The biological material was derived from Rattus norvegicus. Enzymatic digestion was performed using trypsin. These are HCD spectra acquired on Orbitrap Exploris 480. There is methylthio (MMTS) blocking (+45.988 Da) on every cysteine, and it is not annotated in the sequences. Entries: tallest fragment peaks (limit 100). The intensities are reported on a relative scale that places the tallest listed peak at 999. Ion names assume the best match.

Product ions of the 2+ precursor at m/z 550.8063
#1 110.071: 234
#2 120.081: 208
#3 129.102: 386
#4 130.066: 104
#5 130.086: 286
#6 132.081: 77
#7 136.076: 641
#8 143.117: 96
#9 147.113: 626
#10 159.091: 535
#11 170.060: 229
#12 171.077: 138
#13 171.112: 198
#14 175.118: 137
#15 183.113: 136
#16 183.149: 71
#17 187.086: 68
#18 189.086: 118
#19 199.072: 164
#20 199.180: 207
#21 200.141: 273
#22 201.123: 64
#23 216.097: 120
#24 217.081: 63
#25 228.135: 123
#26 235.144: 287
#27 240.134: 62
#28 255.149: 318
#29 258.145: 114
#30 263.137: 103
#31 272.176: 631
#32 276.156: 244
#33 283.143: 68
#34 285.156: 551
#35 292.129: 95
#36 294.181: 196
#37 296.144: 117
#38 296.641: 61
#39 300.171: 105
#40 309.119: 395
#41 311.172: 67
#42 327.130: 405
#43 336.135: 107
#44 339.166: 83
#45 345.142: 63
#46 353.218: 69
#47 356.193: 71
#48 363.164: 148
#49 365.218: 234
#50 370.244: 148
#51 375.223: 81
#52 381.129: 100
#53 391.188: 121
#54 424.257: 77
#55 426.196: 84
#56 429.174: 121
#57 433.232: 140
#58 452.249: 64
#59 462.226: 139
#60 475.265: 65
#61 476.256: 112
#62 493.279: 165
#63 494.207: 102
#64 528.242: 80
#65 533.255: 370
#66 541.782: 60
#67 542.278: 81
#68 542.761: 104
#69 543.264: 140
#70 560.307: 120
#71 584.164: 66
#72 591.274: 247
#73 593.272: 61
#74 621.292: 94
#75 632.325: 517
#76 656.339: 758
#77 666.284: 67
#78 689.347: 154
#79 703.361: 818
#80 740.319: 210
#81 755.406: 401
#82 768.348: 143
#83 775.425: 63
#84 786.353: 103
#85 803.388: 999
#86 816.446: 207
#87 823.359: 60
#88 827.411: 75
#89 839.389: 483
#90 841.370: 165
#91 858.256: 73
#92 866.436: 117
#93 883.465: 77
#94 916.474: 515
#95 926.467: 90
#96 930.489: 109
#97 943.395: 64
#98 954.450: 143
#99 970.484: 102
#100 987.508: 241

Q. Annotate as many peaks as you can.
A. y1 = 147.113 | y2 = 276.156 | y5 = 533.255 | y6 = 632.325 | y7 = 703.361 | y8 = 816.446 | y9 = 930.489 | y10 = 987.508 | b2 = 171.112 | b3 = 285.156 | y1-H2O = 129.102 | y1-NH3 = 130.086 | y2-H2O = 258.145 | y10-NH3 = 970.484 | b5-NH3 = 452.249 | a2 = 143.117 | GNLA internal = 356.193

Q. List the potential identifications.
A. LGNLAVAADEK - very likely
Likely co-fragmented peptide: WLNENAVEK, charge 2, m/z 551.78; its peaks: b2 = 300.171 | y3 = 375.223 | y5 = 560.307 | y6 = 689.347 | y7 = 803.388 | y8 = 916.474